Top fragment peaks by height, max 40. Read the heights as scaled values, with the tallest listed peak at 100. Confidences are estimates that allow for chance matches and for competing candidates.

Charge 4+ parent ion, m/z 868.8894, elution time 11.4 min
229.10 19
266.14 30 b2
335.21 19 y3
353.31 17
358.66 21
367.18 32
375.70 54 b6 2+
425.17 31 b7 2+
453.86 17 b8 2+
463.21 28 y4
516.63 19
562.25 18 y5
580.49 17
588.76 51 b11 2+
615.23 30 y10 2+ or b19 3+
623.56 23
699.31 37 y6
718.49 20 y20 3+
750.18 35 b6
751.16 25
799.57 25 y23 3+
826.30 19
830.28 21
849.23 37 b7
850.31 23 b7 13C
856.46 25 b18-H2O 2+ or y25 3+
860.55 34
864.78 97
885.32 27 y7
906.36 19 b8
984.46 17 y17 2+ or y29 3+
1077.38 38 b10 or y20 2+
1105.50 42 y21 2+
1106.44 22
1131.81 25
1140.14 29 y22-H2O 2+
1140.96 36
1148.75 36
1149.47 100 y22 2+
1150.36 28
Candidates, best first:
* HQQQNNVGGNVSGGAGHSNGNNDENTWHVQTSK | 99%
PTMs: none; Chemical formula: C139H210N52O54; Calculated monoisotopic mass: 3471.5285 Da; Mass error: -0.0 ppm; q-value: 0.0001; Source protein: Eukaryotic translation initiation factor 4G1, isoform B (eIF4G1, A8DZ29); Residues: 1331-1363; Taxon: Drosophila melanogaster; Neutral mass: 3471.528 Da; Stretches of unproven order: H1-Q2, Q3-N6, G9-N10, G14-T26, T31-K33

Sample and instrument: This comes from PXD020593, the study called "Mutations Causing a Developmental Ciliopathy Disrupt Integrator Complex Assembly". The study covers Drosophila melanogaster and Homo sapiens. Sample conditions: strain: S2. The protease used was trypsin. The instrument in this experiment was Orbitrap Fusion. Fragments were measured at unit resolution, so match them within 0.5 m/z.